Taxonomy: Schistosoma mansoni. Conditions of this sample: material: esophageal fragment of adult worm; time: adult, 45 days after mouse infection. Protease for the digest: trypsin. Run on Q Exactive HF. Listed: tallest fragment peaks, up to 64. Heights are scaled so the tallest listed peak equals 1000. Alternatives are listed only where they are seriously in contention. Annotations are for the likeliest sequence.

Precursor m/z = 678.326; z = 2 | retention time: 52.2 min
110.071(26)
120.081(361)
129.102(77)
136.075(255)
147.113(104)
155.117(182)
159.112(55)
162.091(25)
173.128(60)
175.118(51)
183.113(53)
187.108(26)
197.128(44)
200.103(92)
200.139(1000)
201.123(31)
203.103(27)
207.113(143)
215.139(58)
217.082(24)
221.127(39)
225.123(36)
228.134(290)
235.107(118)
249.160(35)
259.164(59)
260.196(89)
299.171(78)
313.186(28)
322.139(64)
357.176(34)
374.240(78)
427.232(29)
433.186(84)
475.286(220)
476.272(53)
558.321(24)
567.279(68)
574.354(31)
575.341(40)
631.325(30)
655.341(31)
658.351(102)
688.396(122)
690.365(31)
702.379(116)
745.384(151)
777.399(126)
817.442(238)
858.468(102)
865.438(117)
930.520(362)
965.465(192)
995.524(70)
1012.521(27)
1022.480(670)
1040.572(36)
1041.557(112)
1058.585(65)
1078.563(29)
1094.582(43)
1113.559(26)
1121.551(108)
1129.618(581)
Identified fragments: immonium F at 120.081, y1-H2O at 129.102, y1 at 147.113, a2 at 207.113, b2 at 235.107, y2 at 260.196, y4 at 476.272, y5 at 575.341, y6 at 690.365, y7 at 777.399, y9 at 965.465, y10 at 1022.480, y11 at 1121.551
Call: FSVGGMSDVSEIK
Match probability: 0.99
PTMs: none | Backbone bonds with an ion: 9 of 12 | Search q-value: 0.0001 | Residues the ladder does not order: F1-S2, G5-M6, S10-E11
Probably mixed in: SAYLLSEEM(ox)HLSPSGLER [z=3] - y1 at 175.118, b3 at 322.139, y6 at 658.351, y7 at 745.384, y8 at 858.468, y9 at 995.524